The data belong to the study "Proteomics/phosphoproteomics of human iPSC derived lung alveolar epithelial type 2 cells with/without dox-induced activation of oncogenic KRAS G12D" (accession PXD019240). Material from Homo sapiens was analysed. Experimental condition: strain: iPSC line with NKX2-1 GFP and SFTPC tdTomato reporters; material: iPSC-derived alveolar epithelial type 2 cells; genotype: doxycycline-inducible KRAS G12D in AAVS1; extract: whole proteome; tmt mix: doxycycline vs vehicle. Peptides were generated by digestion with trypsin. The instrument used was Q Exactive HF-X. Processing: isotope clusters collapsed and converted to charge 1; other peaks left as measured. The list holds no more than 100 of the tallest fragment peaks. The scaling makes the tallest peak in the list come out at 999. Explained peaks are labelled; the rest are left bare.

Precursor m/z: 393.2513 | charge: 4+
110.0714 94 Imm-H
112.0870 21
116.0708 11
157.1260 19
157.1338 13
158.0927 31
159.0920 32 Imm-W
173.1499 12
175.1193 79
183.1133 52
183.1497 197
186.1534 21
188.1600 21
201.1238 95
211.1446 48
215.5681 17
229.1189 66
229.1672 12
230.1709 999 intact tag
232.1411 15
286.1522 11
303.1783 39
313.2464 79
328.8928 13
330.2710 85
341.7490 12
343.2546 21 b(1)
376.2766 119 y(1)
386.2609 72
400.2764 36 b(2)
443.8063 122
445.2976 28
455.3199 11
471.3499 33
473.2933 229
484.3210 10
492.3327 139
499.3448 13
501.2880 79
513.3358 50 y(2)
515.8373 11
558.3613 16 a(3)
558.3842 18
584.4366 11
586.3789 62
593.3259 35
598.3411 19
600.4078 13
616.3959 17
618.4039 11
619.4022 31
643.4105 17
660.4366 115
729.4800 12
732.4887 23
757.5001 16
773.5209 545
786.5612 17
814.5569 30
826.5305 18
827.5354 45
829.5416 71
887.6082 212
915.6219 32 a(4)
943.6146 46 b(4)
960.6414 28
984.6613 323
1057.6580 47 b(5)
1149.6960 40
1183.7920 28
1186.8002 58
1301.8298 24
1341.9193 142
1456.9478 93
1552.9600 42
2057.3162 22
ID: [TMT6plex]-IGWK[TMT6plex]NHK[TMT6plex] (90%)
Chemical formula: C65[13C]12H123N16[15N]3O15 | Calculated monoisotopic mass: 1568.9760 Da | Error: +0.1 ppm | Cleavages seen: 5 of 6 | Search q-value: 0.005 | Taxon: Homo sapiens | Neutral mass: 1568.976 Da | Order not fixed by the main ion series: W3-K4